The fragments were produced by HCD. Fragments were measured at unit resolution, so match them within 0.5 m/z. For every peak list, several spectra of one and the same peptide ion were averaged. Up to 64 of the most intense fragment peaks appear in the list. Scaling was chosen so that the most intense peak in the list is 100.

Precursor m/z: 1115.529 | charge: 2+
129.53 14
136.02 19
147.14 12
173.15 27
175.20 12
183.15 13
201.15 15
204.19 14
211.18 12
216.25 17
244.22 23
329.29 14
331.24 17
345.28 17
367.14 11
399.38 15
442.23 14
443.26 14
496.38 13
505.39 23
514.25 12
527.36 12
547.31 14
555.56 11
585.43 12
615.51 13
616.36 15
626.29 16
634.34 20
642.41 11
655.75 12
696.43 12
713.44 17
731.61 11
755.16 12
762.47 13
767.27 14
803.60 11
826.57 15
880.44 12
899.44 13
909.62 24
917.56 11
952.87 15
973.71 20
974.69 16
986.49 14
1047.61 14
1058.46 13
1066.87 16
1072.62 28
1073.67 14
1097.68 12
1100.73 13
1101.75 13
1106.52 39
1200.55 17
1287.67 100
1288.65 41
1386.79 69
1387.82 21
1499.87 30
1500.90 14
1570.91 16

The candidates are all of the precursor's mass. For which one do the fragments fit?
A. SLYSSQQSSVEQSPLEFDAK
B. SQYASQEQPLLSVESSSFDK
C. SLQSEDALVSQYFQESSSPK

Candidate C. How many b and y ions does each candidate match? 2 for A, 3 for B and 16 for C.

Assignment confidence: very high, 99%
Peak annotations: {"147.14": "y1", "173.15": "a2", "183.15": "b2-H2O", "201.15": "b2", "244.22": "y2", "329.29": "b3", "331.24": "y3", "399.38": "b4-NH3", "505.39": "y5", "527.36": "b5-H2O", "616.36": "y6-H2O", "634.34": "y6", "642.41": "b6-H2O", "713.44": "b7-H2O", "762.47": "y7", "826.57": "b8-H2O", "909.62": "y8", "1072.62": "y9", "1073.67": "y9 13C", "1106.52": "parent-H2O^2", "1200.55": "y10", "1287.67": "y11", "1288.65": "y11 13C", "1386.79": "y12", "1387.82": "y12 13C", "1499.87": "y13", "1500.90": "y13 13C", "1570.91": "y14"}